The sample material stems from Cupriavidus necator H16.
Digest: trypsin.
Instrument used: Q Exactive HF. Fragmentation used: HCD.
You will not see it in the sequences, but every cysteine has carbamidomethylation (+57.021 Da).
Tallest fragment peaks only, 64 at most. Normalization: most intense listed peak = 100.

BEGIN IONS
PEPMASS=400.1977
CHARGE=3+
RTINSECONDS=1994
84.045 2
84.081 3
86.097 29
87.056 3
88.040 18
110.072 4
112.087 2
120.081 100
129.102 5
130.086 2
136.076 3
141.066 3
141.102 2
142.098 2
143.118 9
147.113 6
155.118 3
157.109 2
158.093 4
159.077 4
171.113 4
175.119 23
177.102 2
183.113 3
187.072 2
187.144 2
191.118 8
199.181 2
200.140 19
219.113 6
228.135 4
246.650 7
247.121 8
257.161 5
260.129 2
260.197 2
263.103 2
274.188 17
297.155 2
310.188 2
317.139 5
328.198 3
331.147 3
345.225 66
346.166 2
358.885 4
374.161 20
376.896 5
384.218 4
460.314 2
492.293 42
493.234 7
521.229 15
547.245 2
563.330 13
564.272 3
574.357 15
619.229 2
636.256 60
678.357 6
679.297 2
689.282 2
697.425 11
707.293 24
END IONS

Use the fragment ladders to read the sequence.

Precursor neutral mass is 1197.571 Da (m/z 400.1977, charge state 3+).

y-ion ladder, read starting at the C-terminus, from H2O plus a proton (19.018):
y1 175.119: +156.101 = R
y2 274.188: +99.069 = V
y3 345.225: +71.037 = A
y4 492.293: +147.068 = F
y5 563.330: +71.037 = A
y6 678.357: +115.027 = D
Intact peptide (MH+) less the final y ion: 520.22 = a stretch of undetermined residues

b series (read from the N-terminus; start 1.007, a proton):
b2 317.139: +316.132 = possibly C(+57.02) + R
b3 374.161: +57.022 = G
b4 521.229: +147.068 = F
b5 636.256: +115.027 = D
b6 707.293: +71.037 = A

What the steps support is [316.132]GFDAFAVR; they leave the rest open.

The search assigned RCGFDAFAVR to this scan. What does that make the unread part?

The gap of 316.132 is RC[+57.0215], calculated 316.132.
Whole peptide: calculated 1197.571 Da, measured 1197.571.

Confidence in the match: almost certain, 99%
Labelled peaks:
175.119	y(1)
274.188	y(2)
345.225	y(3)
492.293	y(4)
246.650	y(4) 2+
563.330	y(5)
678.357	y(6)
317.139	b(2)
374.161	b(3)
521.229	b(4)
636.256	b(5)
707.293	b(6)
157.109	y(1)-H2O
158.093	y(1)-NH3
257.161	y(2)-NH3
328.198	y(3)-NH3
619.229	b(5)-NH3
689.282	b(6)-H2O
346.166	a(3)
493.234	a(4)
679.297	a(6)
143.118	internal AV-CO
159.077	internal DA-CO
171.113	internal AV
187.072	internal DA
191.118	internal AF-CO
219.113	internal AF
263.103	internal FD
88.040	immonium D
112.087	immonium R-NH3
120.081	immonium F